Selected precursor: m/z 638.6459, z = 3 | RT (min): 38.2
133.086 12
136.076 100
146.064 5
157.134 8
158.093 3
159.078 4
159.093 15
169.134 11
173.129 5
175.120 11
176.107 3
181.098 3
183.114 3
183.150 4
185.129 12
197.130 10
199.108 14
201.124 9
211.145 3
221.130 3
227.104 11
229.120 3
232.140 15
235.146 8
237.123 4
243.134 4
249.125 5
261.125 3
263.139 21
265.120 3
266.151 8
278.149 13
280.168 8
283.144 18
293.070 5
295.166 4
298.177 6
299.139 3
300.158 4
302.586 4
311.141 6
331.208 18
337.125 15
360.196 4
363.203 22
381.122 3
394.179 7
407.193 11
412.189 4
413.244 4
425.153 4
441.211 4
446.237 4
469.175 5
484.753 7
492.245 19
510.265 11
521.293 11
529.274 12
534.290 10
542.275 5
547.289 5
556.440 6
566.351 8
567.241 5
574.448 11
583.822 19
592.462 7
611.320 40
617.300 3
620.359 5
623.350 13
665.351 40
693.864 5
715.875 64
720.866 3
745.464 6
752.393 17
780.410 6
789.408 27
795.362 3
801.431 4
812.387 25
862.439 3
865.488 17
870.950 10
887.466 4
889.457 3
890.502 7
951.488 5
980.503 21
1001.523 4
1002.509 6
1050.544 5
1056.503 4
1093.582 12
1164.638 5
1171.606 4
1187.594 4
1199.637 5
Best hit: [Acetyl]-MYFTYVVRPGEAPEGR (prob. 0.99)
Formula: C87H128N22O25S
Theoretical neutral mass: 1912.9142 Da
Precursor error: +0.9 ppm
Share of listed intensity explained: 40%
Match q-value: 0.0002
From protein: GAPM1a (BN1205_046950, B9PUL4)
Neutral mass: 1912.916 Da
What each peak is: 136.08: imm Y; 146.06: a1; 158.09: y1-NH3; 175.12: y1; 181.10: y3 2+; 232.14: y2; 337.13: b2; 394.18: YFT-H2O internal; 412.19: YFT internal; 441.21: y4-NH3; 484.75: y9 2+; 529.27: y5; 534.29: y10 2+; 567.24: b4-H2O; 583.82: y11 2+; 665.35: y12 2+; 715.88: y13 2+; 780.41: y14-H2O 2+; 789.41: y14 2+; 795.36: y8-NH3; 812.39: y8; 862.44: y15-NH3 2+; 870.95: y15 2+; 951.49: y9-NH3; 1050.54: y10-NH3

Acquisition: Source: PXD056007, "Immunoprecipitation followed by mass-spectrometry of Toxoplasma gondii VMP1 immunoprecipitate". Source organism: Toxoplasma gondii RH. For digestion, trypsin was used. Acquired on Q Exactive HF with HCD.